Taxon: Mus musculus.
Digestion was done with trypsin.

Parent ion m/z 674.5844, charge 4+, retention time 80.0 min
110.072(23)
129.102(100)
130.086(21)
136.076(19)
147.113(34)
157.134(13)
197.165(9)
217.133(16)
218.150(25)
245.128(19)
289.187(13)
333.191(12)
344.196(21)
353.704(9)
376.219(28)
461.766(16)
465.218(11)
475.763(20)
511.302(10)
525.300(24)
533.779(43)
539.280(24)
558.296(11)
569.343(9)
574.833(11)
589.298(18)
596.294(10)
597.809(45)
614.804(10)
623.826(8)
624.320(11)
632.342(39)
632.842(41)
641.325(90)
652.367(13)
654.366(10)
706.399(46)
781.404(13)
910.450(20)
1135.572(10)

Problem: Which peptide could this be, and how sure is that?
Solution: KLGAQAHPFVVDC(+47.98)SQREEIYSAAK
Certainty: fairly high

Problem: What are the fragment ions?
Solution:
y1	147.113
y2	218.150
y3	289.187
y4	376.219
y5	539.280
y6	652.367
y7	781.404
y8	910.450
y9^2	533.779
y10^2	597.809
y11^2	641.325
b6	569.343
b7	706.399
b7^2	353.704
b9^2	475.763
b10^2	525.300
b11^2	574.833
b12^2	632.342
y1-18	129.102
y1-17	130.086
y10-17^2	589.298
b12-17^2	623.826
int. PF-28	217.133
int. PF	245.128
int. PFV	344.196
int. PFVVD	558.296
Imm-H	110.072
Imm-Y	136.076
b12^2 iso1	632.842